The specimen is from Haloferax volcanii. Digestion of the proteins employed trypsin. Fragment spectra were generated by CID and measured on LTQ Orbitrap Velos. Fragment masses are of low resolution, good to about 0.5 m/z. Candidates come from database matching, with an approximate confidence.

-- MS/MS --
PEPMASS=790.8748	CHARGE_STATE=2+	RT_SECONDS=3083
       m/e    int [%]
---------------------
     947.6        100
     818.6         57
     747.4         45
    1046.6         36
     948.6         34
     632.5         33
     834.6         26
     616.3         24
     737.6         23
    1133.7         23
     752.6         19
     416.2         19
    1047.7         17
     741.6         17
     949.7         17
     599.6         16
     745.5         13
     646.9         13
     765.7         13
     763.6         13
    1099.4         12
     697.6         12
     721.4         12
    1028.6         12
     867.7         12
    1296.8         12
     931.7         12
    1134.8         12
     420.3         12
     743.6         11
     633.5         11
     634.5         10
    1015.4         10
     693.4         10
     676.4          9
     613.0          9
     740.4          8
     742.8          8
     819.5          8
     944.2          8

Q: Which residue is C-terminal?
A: Lysine, written K.

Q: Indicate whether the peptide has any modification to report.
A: None to report.

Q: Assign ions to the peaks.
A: [(420.3, "y4"), (632.5, "y6 +PD"), (747.4, "y7 +D"), (818.6, "y8 +A"), (947.6, "y9 +E"), (1046.6, "y10 +V"), (1133.7, "y11 +S"), (1296.8, "y12 +Y"), (763.6, "b7"), (834.6, "b8 +A"), (745.5, "b7-H2O"), (1028.6, "b10-H2O or y10-H2O"), (633.5, "y6 M+1"), (819.5, "y8 M+1"), (948.6, "y9 M+1"), (1047.7, "y10 M+1"), (1134.8, "y11 M+1")]

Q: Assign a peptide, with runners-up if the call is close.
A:
- GINYSVEADPDTTAK: confident

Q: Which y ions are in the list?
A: y4, y6, y7, y8, y9, y10, y11 and y12.

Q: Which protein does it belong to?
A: Large ribosomal subunit protein uL22 (rpl22, A0A558GB36), residues 2 to 16.